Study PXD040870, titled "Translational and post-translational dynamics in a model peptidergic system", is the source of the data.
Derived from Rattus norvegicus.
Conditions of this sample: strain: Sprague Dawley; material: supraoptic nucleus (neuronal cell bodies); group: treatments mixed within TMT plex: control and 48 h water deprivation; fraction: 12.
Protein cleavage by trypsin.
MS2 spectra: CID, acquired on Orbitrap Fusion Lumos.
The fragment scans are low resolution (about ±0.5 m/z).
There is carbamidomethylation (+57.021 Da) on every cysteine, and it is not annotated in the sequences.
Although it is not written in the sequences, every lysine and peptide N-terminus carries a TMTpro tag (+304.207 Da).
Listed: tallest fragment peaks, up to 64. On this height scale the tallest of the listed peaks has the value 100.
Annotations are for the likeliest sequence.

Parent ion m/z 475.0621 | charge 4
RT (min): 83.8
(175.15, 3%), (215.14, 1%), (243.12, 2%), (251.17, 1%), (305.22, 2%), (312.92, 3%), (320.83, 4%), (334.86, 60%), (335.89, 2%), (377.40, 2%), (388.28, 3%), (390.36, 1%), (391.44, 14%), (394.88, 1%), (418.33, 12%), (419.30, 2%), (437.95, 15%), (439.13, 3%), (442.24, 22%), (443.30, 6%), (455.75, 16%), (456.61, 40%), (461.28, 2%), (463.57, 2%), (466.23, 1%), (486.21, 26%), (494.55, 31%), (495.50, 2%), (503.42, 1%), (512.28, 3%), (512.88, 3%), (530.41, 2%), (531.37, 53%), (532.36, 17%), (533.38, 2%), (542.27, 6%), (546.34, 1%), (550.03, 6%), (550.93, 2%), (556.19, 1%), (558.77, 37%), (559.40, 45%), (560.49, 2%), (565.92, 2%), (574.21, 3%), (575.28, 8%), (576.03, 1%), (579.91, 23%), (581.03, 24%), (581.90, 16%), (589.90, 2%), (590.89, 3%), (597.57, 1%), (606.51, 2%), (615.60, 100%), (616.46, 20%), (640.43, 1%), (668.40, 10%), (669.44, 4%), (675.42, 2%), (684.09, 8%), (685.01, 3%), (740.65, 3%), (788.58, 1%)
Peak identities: y8++ at 615.60, b3++ at 334.86, b2 at 531.37, y9+++ at 456.61, y7++ at 558.77, y6++ at 494.55, b7+++ at 486.21, y4 at 442.24, b2 isotope at 532.36, b5++ at 455.75, y5++ at 437.95, b4++ at 391.44, b1 at 418.33, b3 at 668.40, b10+++ at 575.28, y9++ at 684.09, y4 isotope at 443.30, b3 isotope at 669.44, b6++ at 512.28, y1 at 175.15, y10++ at 740.65, b1 isotope at 419.30
Proposed sequence: LIHLEIKPAVR (0.99)
Modified residues: only the fixed ones
Intensity explained: 70%
Bond coverage: 8 of 10
From protein: Dual specificity mitogen-activated protein kinase kinase 2 (Map2k2, P36506)
Precursor neutral mass: 1896.219 Da
Stretches of unproven order: P8-V10